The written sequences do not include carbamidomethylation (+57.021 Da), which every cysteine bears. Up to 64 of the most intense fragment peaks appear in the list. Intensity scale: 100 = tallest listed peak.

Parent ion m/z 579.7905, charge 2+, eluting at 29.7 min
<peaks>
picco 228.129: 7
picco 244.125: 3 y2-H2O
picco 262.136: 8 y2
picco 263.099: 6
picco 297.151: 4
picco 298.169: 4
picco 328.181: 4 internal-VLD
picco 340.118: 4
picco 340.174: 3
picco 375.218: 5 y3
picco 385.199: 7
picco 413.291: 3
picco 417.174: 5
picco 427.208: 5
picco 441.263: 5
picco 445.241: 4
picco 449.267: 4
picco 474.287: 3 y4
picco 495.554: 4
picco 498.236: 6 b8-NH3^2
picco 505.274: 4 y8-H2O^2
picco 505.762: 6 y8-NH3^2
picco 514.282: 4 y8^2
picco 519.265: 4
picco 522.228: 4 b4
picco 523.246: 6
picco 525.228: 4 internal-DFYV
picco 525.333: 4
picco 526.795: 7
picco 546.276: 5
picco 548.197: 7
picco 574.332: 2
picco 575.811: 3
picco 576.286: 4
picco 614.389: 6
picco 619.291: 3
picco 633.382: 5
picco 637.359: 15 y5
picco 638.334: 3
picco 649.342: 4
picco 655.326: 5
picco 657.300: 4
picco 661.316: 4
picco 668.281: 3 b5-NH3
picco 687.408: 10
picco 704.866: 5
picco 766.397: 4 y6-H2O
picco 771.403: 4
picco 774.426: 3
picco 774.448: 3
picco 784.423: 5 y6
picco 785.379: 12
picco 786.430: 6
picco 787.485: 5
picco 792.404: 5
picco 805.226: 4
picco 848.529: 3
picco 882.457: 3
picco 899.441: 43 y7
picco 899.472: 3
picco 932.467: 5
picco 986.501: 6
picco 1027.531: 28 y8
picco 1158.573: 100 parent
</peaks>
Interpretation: MKDFYVLDK
Estimated confidence: 99%
Intensity explained: 53%; Backbone bonds with an ion: 7 of 8; Order taken from the database: D8-K9

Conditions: The protease here was trypsin.